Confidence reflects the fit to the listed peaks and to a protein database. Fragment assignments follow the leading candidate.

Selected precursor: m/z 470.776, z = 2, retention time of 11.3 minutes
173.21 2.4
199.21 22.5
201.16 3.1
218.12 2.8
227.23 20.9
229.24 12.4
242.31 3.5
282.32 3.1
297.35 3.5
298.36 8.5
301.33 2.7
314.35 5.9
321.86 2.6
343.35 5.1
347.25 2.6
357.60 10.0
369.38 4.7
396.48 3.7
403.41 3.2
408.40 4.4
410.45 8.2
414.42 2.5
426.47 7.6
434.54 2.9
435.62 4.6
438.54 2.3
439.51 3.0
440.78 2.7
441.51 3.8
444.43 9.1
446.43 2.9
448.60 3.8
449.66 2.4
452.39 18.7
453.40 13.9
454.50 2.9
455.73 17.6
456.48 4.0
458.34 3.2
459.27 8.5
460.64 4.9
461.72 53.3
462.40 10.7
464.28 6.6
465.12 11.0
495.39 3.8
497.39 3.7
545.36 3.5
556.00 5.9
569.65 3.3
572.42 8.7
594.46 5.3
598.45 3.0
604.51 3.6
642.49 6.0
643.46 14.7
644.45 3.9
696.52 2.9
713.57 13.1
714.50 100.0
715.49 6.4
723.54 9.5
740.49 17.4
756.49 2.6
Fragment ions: 714.50 -> y7, 461.72 -> precursor-H2O++, 199.21 -> a2, 227.23 -> b2, 643.46 -> y6, 444.43 -> y4, 572.42 -> y5, 298.36 -> b3, 715.49 -> y7 M+1, 343.35 -> y3, 369.38 -> b4, 644.45 -> y6 M+1, 497.39 -> b5, 598.45 -> b6, 696.52 -> y7-H2O, 756.49 -> b8
Call: LIAAQTGTR[Label:13C(6)15N(4)] (confidence 99%)
PTMs: a heavy SILAC label on R9 | Bonds covered: 6 of 8 | Protein match: Ubiquitin-like protein 5 (UBL5, Q9BZL1) | Protein positions: 30-38 | Precursor neutral mass: 939.537 Da

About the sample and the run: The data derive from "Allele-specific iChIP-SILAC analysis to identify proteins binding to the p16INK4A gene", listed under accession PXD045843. Sample species: Homo sapiens. Sample details: strain: HCT116; material: cells; treatment: anti-FLAG immunoprecipitation (iChIP of p16INK4A locus). Enzyme used for proteolysis: trypsin. Fragmentation by CID; spectra measured on LTQ Orbitrap Velos. Fragments were measured at unit resolution, so match them within 0.5 m/z.